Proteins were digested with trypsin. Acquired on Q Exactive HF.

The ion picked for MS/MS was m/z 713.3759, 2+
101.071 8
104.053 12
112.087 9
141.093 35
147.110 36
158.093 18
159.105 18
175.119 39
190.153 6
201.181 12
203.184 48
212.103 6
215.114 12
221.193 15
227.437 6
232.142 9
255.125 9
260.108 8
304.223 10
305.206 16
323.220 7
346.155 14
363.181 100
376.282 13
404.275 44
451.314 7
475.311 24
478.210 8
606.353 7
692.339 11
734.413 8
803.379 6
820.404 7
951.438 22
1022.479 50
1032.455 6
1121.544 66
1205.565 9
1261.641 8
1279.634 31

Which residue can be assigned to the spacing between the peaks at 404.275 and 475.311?
The match is alanine (A): gap 71.036, residue mass 71.037.

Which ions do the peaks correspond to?
- y1 +R, 175.119
- y2 +G, 232.142
- y3 +M, 363.181
- y4 +D, 478.210
- y6 +TL, 692.339
- y7 +Q, 820.404
- y8 +M, 951.438
- y9 +A, 1022.479
- b1 +(itraq8)-V, 404.275
- b2 +A, 475.311
- b3 +M, 606.353
- b4 +Q, 734.413
- y1-NH3, 158.093
- y2-NH3, 215.114
- y3-NH3, 346.155
- y7-NH3, 803.379
- a1, 376.282
- MQ internal, 260.108
- immonium Q, 101.071
- immonium M, 104.053
- immonium R-NH3, 112.087

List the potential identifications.
(itraq8)-VAMQTLDMGR
ID confidence: secure
Could also be: none